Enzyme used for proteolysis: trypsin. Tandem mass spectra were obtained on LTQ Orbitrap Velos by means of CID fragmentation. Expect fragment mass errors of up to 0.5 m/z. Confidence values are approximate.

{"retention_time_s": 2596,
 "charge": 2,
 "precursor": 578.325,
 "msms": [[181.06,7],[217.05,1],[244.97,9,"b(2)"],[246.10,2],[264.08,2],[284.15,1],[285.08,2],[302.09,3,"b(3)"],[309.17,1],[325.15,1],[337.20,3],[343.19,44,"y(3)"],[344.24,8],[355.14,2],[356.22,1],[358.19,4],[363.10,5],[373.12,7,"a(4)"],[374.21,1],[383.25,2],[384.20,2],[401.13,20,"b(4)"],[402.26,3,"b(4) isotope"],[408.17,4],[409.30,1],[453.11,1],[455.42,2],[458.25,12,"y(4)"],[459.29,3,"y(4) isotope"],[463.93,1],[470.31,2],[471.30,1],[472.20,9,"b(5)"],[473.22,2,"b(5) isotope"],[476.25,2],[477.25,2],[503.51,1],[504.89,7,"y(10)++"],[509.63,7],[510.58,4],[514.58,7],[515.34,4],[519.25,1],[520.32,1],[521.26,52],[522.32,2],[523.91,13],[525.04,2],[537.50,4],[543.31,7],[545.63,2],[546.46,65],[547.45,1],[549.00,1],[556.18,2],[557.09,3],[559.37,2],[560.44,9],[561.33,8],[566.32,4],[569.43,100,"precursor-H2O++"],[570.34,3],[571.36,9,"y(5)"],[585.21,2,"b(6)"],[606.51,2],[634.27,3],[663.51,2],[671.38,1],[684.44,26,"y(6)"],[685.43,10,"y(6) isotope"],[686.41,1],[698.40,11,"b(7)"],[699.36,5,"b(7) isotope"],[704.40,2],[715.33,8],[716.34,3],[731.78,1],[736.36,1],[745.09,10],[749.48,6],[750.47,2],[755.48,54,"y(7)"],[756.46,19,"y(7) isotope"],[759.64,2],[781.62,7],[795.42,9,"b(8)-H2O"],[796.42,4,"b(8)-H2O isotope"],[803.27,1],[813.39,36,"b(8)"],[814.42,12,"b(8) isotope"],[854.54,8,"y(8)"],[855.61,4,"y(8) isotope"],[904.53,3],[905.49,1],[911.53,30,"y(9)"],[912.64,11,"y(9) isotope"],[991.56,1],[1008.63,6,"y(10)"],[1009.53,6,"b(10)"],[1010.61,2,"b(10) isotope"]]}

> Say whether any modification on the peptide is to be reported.
Yes, specifically oxidation on M1.

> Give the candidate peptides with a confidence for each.
  M(ox)PGVAILDPVK, 99%

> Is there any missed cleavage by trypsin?
None were missed.

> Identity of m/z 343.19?
m/z 343.19 is assigned as y(3), that is, the last 3 residues (PVK), charge 1+.

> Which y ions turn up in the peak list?
y3, y4, y5, y6, y7, y8, y9 and y10.